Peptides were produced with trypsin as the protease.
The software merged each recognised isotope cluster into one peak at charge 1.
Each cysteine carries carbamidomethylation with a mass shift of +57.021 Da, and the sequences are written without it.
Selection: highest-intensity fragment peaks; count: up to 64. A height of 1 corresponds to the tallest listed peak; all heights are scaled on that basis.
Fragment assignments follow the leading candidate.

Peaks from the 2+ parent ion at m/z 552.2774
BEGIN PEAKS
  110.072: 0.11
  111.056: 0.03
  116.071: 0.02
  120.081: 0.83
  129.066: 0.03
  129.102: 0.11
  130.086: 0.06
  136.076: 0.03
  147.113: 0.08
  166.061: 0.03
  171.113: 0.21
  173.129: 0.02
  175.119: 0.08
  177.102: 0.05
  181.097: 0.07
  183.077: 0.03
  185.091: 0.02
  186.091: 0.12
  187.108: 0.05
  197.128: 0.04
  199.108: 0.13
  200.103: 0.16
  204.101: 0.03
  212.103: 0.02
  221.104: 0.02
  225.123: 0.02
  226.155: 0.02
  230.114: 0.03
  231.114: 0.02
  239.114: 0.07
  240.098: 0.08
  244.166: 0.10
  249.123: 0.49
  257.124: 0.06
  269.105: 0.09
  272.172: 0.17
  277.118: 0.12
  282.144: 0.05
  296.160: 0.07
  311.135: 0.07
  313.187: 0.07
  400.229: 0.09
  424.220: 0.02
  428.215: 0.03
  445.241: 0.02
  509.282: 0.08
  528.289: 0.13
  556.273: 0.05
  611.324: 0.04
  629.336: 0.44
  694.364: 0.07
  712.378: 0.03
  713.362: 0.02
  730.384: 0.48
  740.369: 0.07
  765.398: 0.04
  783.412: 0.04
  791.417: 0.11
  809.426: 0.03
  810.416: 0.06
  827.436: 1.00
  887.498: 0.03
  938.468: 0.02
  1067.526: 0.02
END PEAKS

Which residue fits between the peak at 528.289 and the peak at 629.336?
The match is threonine (T): gap 101.047, residue mass 101.048.

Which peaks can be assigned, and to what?
175.119 = y1 +R, 272.172 = y2 +P, 400.229 = y3 +Q, 528.289 = y4 +Q, 629.336 = y5 +T, 730.384 = y6 +T, 827.436 = y7 +P, 277.118 = b2 +FE, 611.324 = y5-H2O, 712.378 = y6-H2O, 713.362 = y6-NH3, 809.426 = y7-H2O, 810.416 = y7-NH3, 938.468 = y8-H2O, 249.123 = a2, 171.113 = int(PT-CO), 181.097 = int(PT-H2O), 199.108 = int(PT), 212.103 = int(TQ-H2O), 230.114 = int(TQ), 257.124 = int(QQ), 428.215 = int(PTTQ), 556.273 = int(PTTQQ), 120.081 = imm(F)

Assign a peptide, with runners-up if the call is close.
FEPTTQQPR [0.99]

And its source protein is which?
G patch domain-containing protein 1 homolog isoform X1 (LOC118277380, A0A9R0DG69, Spodoptera frugiperda), residues 365 to 373 (not unique: other genes encoding it, 1).

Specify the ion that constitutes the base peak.
That peak, m/z 827.436, is y7: the last 7 residues (PTTQQPR), charge 1+.

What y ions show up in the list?
y1, y2, y3, y4, y5, y6 and y7.

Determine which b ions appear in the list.
b2.